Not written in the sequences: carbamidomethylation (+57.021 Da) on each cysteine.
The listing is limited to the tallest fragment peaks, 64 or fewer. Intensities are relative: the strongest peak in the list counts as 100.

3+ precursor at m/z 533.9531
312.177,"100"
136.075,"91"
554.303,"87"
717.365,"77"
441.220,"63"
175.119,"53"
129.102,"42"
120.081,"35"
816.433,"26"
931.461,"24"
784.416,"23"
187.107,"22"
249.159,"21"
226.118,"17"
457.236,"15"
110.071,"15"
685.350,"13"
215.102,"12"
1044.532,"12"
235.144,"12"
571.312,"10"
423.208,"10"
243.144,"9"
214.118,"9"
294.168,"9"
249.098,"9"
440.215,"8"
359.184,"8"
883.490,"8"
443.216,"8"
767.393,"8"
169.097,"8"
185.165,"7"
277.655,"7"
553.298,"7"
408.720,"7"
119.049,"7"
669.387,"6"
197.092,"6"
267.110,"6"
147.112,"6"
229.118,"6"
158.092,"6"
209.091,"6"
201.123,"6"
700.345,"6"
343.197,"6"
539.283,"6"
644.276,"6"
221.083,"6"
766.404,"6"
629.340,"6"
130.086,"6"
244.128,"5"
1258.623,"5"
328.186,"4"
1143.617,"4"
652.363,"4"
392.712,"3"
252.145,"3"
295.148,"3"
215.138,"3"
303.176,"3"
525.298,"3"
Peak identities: immonium H (110.07), immonium Y (136.08), y1-NH3 (158.09), y1 (175.12), int. DV-CO (187.11), b2-NH3 (197.09), int. LD-CO (201.12), b2 (214.12), int. DV (215.10), int. LD (229.12), int. NK (243.14), int. KD (244.13), int. EH-H2O (249.10), int. EH (267.11), y4++ (277.66), y2-H2O (294.17), y2-NH3 (295.15), y2 (312.18), int. DVL (328.19), int. KDV (343.20), y5++ (359.18), b7++ (392.71), y6++ (408.72), y3-H2O (423.21), b4-NH3 (440.22), y3 (441.22), int. DVLD (443.22), b4 (457.24), b5-NH3 (539.28), y4 (554.30), b10-H2O++ (571.31), b6-NH3 (652.36), b6 (669.39), y11-NH3++ (685.35), y5-NH3 (700.35), y5 (717.37), b7-H2O (766.40), b7-NH3 (767.39), b7 (784.42), y6 (816.43), b8 (883.49), y7 (931.46), y9 (1143.62)
Match: VNKDVLDVYIEHR (near certain, 99%)
Chemical formula: C71H114N20O22; Precursor error: -2.6 ppm; Bonds covered: 9 of 12; Protein match: DNA replication licensing factor MCM7 (MCM7, P33993); Location: 94-106; Organism: Homo sapiens; Precursor neutral mass: 1598.837 Da

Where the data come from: The sample was prepared from Homo sapiens. Fragmentation type: HCD.